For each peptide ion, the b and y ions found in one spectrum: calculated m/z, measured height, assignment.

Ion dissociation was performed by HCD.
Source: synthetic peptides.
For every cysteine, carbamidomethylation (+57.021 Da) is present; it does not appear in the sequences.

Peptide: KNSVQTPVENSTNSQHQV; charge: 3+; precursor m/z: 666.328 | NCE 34
picco 118.09 int. 45 y1
picco 243.15 int. 200 b2
picco 246.14 int. 83 y2
picco 279.16 int. 79 b5++
picco 329.68 int. 104 b6++
picco 330.18 int. 66 b3
picco 378.21 int. 139 b7++
picco 383.20 int. 553 y3
picco 429.25 int. 147 b4
picco 492.26 int. 35 b9++
picco 511.26 int. 49 y4
picco 549.28 int. 40 b10++
picco 557.30 int. 276 b5
picco 592.80 int. 52 b11++
picco 598.29 int. 278 y5
picco 643.32 int. 30 b12++
picco 658.35 int. 999 b6
picco 670.32 int. 72 y12++
picco 712.34 int. 469 y6
picco 813.38 int. 304 y7
picco 854.47 int. 349 b8
picco 900.42 int. 305 y8
picco 983.52 int. 230 b9
picco 1014.46 int. 214 y9
picco 1097.56 int. 62 b10
picco 1143.50 int. 164 y10

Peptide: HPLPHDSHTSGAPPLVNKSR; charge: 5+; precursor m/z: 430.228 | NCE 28
picco 175.12 int. 105 y1
picco 235.12 int. 108 b2
picco 252.65 int. 77 y4++
picco 262.15 int. 100 y2
picco 302.18 int. 83 y5++
picco 304.19 int. 86 y8+++
picco 307.82 int. 65 b8+++
picco 341.50 int. 89 b9+++
picco 348.20 int. 56 b3
picco 370.51 int. 35 b10+++
picco 389.52 int. 103 b11+++
picco 390.25 int. 150 y3
picco 407.25 int. 222 y7++
picco 409.57 int. 51 y12+++
picco 413.20 int. 999 b12+++
picco 445.26 int. 37 b4
picco 445.55 int. 138 b13+++
picco 455.78 int. 992 y8++
picco 461.22 int. 92 b8++
picco 484.26 int. 46 y14+++
picco 504.29 int. 687 y4
picco 511.74 int. 145 b9++
picco 519.81 int. 113 y10++
picco 522.61 int. 57 y15+++
picco 563.32 int. 108 y11++
picco 568.29 int. 177 y16+++
picco 583.77 int. 94 b11++
picco 600.64 int. 106 y17+++
picco 603.36 int. 322 y5
picco 619.29 int. 999 b12++
picco 697.34 int. 44 b6
picco 716.44 int. 57 y6
picco 813.49 int. 153 y7
picco 910.55 int. 77 y8

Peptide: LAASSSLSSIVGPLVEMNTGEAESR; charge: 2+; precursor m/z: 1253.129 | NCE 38
picco 175.12 int. 348 y1
picco 185.13 int. 319 b2
picco 256.17 int. 232 b3
picco 262.15 int. 567 y2
picco 343.20 int. 199 b4
picco 391.19 int. 105 y3
picco 430.23 int. 82 b5
picco 462.23 int. 406 y4
picco 517.26 int. 102 b6
picco 591.27 int. 80 y5
picco 630.35 int. 78 b7
picco 648.29 int. 211 y6
picco 749.34 int. 170 y7
picco 863.39 int. 114 y8
picco 994.43 int. 363 y9
picco 1123.47 int. 206 y10
picco 1222.54 int. 121 y11
picco 1432.67 int. 435 y13
picco 1489.70 int. 999 y14
picco 1588.76 int. 603 y15
picco 1701.85 int. 95 y16
picco 1788.88 int. 105 y17

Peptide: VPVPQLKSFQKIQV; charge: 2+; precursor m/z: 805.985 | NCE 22
picco 197.13 int. 90 b2
picco 246.14 int. 151 y2
picco 296.20 int. 136 b3
picco 359.23 int. 79 y3
picco 487.32 int. 67 y4
picco 626.87 int. 107 b11++
picco 658.39 int. 836 y11++
picco 683.42 int. 791 b12++
picco 707.92 int. 171 y12++
picco 747.45 int. 999 b13++
picco 756.45 int. 296 y13++
picco 762.49 int. 57 b7
picco 849.48 int. 66 y7
picco 977.58 int. 36 y8
picco 1124.65 int. 39 b10
picco 1252.74 int. 153 b11
picco 1315.77 int. 128 y11
picco 1365.83 int. 123 b12

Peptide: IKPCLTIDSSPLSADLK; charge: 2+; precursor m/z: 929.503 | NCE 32
picco 147.11 int. 111 y1
picco 242.19 int. 121 b2
picco 260.20 int. 189 y2
picco 375.22 int. 38 y3
picco 446.26 int. 33 y4
picco 499.27 int. 22 b4
picco 533.29 int. 99 y5
picco 743.43 int. 216 y7
picco 799.91 int. 92 b15++
picco 808.91 int. 999 y15++
picco 830.46 int. 92 y8
picco 872.96 int. 189 y16++
picco 917.49 int. 226 y9
picco 941.51 int. 23 b8
picco 1032.52 int. 410 y10
picco 1115.58 int. 27 b10
picco 1145.60 int. 229 y11
picco 1246.65 int. 253 y12
picco 1359.74 int. 155 y13
picco 1616.82 int. 112 y15

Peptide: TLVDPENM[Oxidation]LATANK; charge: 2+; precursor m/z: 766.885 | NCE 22
picco 147.11 int. 39 y1
picco 215.14 int. 999 b2
picco 261.16 int. 106 y2
picco 314.21 int. 346 b3
picco 332.19 int. 128 y3
picco 429.23 int. 626 b4
picco 433.24 int. 226 y4
picco 504.28 int. 102 y5
picco 526.29 int. 13 b5
picco 552.77 int. 921 y10++
picco 610.28 int. 387 y11++
picco 617.36 int. 53 y6
picco 655.33 int. 30 b6
picco 659.82 int. 613 y12++
picco 716.36 int. 44 y13++
picco 764.40 int. 40 y7
picco 769.37 int. 18 b7
picco 878.44 int. 56 y8
picco 916.41 int. 21 b8
picco 1007.48 int. 33 y9
picco 1029.49 int. 37 b9
picco 1100.53 int. 74 b10
picco 1104.54 int. 782 y10
picco 1201.58 int. 48 b11
picco 1219.56 int. 524 y11
picco 1272.61 int. 22 b12
picco 1318.63 int. 207 y12
picco 1386.66 int. 13 b13

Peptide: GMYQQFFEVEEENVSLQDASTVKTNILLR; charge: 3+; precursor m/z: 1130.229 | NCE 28
picco 175.12 int. 105 y1
picco 189.07 int. 22 b2
picco 288.20 int. 50 y2
picco 352.13 int. 39 b3
picco 401.29 int. 33 y3
picco 480.19 int. 45 b4
picco 608.25 int. 49 b5
picco 608.37 int. 21 y11++
picco 628.41 int. 31 y5
picco 729.46 int. 54 y6
picco 729.92 int. 25 y13++
picco 829.98 int. 85 y15++
picco 857.56 int. 86 y7
picco 936.53 int. 43 y17++
picco 1001.05 int. 61 y18++
picco 1065.57 int. 82 y19++
picco 1130.09 int. 999 y20++
picco 1144.70 int. 74 y10
picco 1179.63 int. 95 y21++
picco 1215.74 int. 84 y11
picco 1244.15 int. 74 y22++
picco 1317.68 int. 100 y23++
picco 1330.77 int. 97 y12
picco 1391.22 int. 67 y24++
picco 1458.83 int. 60 y13
picco 1571.91 int. 30 y14
picco 1658.94 int. 94 y15

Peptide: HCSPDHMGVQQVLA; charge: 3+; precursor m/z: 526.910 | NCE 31
picco 203.14 int. 210 y2
picco 298.10 int. 123 b2
picco 367.64 int. 32 b6++
picco 385.13 int. 25 b3
picco 433.16 int. 27 b7++
picco 461.67 int. 162 b8++
picco 511.20 int. 395 b9++
picco 575.23 int. 730 b10++
picco 597.21 int. 30 b5
picco 639.26 int. 999 b11++
picco 688.80 int. 176 b12++
picco 734.27 int. 40 b6
picco 745.34 int. 5 b13++
picco 865.31 int. 36 b7
picco 922.33 int. 15 b8
picco 1021.40 int. 54 b9
picco 1149.46 int. 45 b10
picco 1277.52 int. 6 b11

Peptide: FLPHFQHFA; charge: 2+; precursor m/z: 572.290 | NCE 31
picco 237.12 int. 272 y2
picco 261.16 int. 136 b2
picco 374.18 int. 231 y3
picco 393.69 int. 399 y6++
picco 442.21 int. 999 y7++
picco 454.23 int. 80 b7++
picco 498.76 int. 77 y8++
picco 502.24 int. 57 y4
picco 649.31 int. 352 y5
picco 770.40 int. 71 b6
picco 786.37 int. 176 y6
picco 883.42 int. 687 y7
picco 907.46 int. 92 b7

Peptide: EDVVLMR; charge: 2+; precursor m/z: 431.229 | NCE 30
picco 175.12 int. 210 y1
picco 245.08 int. 204 b2
picco 259.66 int. 17 y4++
picco 306.16 int. 296 y2
picco 309.19 int. 3 y5++
picco 344.15 int. 43 b3
picco 419.24 int. 999 y3
picco 518.31 int. 731 y4
picco 617.38 int. 268 y5
picco 732.41 int. 87 y6

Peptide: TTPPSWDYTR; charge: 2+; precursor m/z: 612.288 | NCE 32
picco 175.12 int. 12 y1
picco 203.10 int. 47 b2
picco 276.17 int. 4 y2
picco 370.67 int. 2 y5++
picco 439.23 int. 58 y3
picco 462.71 int. 229 y7++
picco 511.24 int. 999 y8++
picco 554.26 int. 34 y4
picco 740.34 int. 50 y5
picco 827.37 int. 101 y6
picco 924.42 int. 293 y7
picco 1021.47 int. 164 y8